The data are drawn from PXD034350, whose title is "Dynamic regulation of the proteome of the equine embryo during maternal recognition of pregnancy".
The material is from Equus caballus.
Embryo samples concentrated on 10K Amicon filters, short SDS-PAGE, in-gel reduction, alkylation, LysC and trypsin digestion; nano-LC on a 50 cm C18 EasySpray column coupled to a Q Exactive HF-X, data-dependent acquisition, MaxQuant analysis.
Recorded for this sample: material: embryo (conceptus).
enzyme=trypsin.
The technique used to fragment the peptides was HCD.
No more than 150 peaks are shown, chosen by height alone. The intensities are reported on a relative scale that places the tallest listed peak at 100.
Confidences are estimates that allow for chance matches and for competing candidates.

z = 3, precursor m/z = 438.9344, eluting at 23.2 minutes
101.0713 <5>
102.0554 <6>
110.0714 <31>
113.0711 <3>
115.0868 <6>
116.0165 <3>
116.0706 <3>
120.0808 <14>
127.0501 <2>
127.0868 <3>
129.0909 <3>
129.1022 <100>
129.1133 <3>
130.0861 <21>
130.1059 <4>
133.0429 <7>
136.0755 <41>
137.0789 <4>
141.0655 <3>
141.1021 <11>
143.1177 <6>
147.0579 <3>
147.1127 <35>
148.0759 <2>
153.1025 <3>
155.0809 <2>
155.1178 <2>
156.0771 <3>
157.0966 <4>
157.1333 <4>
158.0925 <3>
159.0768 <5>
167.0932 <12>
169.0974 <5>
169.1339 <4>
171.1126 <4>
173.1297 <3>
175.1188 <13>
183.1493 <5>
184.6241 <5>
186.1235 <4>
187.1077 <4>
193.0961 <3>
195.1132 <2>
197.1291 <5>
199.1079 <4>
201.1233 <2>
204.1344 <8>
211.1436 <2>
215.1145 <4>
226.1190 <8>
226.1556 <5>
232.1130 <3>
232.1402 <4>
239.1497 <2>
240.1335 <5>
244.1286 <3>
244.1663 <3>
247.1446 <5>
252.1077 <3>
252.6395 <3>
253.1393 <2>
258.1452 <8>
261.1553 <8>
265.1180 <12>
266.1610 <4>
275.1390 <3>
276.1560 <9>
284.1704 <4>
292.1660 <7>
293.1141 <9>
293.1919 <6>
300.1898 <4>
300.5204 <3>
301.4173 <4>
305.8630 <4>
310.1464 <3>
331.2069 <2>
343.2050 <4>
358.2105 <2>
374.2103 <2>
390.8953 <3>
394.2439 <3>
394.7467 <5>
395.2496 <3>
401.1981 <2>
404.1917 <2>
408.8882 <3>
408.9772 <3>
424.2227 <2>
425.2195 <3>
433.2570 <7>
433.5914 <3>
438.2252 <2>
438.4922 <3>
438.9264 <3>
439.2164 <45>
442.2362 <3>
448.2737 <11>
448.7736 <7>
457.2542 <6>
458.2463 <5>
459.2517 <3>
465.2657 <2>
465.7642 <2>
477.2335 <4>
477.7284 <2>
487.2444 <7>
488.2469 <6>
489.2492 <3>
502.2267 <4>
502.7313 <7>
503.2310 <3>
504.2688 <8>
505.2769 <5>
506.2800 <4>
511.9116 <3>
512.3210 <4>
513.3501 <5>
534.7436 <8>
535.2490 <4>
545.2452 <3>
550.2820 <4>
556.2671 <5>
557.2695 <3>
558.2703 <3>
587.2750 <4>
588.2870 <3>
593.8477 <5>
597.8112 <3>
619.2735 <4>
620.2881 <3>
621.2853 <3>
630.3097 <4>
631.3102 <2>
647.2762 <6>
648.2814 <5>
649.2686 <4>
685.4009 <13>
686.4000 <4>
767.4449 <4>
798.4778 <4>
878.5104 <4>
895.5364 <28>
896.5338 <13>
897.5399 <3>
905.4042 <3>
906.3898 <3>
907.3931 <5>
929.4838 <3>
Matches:
  KYKPLD[Carbamidomethyl]LRPK (fairly high)
Mods: carbamidomethylation on D6 | Precursor mass error: -0.4 ppm | Measured neutral mass: 1313.781 Da
Annotation: 129.1022 (y1-H2O+), 136.0755 (imm. Y), 147.1127 (y1+), 895.5364 (y7+), 130.0861 (y1-NH3+), 685.4009 (y5+), 896.5338 (y7+ isotope), 448.2737 (y7++), 433.2570 (parent-NH3+++), 448.7736 (y7++ isotope), 292.1660 (b2+), 226.1556 (y2-H2O+), 513.3501 (y4+), 593.8477 (y9++), 137.0789 (imm. Y isotope), 343.2050 (y5++), 130.1059 (y1-H2O+ isotope), 686.4000 (y5+ isotope), 878.5104 (y7-NH3+), 512.3210 (y8++), 798.4778 (y6+), 244.1663 (y2+), 433.5914 (parent-NH3+++ isotope), 275.1390 (b2-NH3+), 897.5399 (y7+ 2nd isotope), 129.1133 (imm. R)